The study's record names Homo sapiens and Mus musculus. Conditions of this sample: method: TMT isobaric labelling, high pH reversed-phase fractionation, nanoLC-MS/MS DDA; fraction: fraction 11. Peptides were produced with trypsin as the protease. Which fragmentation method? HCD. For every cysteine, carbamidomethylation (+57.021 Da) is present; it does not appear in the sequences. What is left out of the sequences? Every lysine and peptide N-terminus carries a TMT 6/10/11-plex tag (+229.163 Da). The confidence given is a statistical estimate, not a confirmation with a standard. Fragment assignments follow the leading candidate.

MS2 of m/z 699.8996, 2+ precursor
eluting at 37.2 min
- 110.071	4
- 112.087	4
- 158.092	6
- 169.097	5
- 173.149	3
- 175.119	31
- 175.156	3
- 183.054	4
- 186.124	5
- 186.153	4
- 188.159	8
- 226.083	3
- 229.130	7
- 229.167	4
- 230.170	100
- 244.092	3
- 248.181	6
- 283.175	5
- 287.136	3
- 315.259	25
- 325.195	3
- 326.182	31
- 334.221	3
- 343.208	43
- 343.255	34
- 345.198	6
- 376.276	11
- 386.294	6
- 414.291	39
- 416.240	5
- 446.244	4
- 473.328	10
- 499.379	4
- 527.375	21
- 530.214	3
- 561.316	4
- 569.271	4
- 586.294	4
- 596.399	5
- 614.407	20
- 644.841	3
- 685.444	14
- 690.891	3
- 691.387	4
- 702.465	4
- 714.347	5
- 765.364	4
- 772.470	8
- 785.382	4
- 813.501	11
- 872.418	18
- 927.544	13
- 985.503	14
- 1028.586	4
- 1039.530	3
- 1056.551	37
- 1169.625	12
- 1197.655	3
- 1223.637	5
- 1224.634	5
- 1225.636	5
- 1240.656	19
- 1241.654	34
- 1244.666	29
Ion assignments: {"y1": 175.119, "y3": 343.208, "y5": 586.294, "y6": 714.347, "y7": 785.382, "y8": 872.418, "y9": 985.503, "y10": 1056.551, "b1": 343.255, "b2": 414.291, "b3": 527.375, "b4": 614.407, "b5": 685.444, "b6": 813.501, "b7": 927.544, "y1-NH3": 158.092, "y2-NH3": 229.130, "y3-NH3": 326.182, "y5-NH3": 569.271, "b4-H2O": 596.399, "a1": 315.259, "a2": 386.294, "a3": 499.379, "prec-H2O²⁺": 690.891, "prec-NH3²⁺": 691.387, "internal PA": 169.097, "internal NE-H2O": 226.083, "internal NE": 244.092, "internal SAQ": 287.136, "immonium R-NH3": 112.087, "tag ion": 230.170}
ID: LAISAQNEPAR 99%
Mods: only the fixed ones; Precursor error: +1.2 ppm; Intensity explained: 69%; Bond coverage: 9 of 10; Protein match: Small subunit processome component 20 homolog (Utp20, Q5XG71); Organism: Mus musculus; Observed mass: 1397.785 Da